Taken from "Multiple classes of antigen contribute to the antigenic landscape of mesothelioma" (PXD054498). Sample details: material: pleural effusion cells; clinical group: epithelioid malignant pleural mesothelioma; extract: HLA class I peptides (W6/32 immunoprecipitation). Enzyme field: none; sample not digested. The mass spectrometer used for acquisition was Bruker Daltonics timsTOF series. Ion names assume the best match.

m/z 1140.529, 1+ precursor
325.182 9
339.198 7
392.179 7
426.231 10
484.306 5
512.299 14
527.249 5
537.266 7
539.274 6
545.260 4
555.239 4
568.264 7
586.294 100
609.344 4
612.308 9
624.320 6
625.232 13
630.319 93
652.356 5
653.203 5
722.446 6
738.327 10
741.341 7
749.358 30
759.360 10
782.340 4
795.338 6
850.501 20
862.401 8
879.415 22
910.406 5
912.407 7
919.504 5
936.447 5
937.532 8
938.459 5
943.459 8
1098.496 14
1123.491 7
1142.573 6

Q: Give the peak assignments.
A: 586.29 [y5] | 749.36 [y6] | 879.42 [b7] | 325.18 [int. PNL] | 862.40 [b7-NH3] | 392.18 [b3] | 912.41 [y7] | 1123.49 [prec-NH3] | 936.45 [b8] | 527.25 [a4] | 555.24 [b4]

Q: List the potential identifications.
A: {"EVYYPNLGW": "very high"}

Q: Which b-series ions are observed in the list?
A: b3, b4, b7 and b8.

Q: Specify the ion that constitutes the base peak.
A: That peak, m/z 586.294, is y5: the last 5 residues (PNLGW), charge 1+.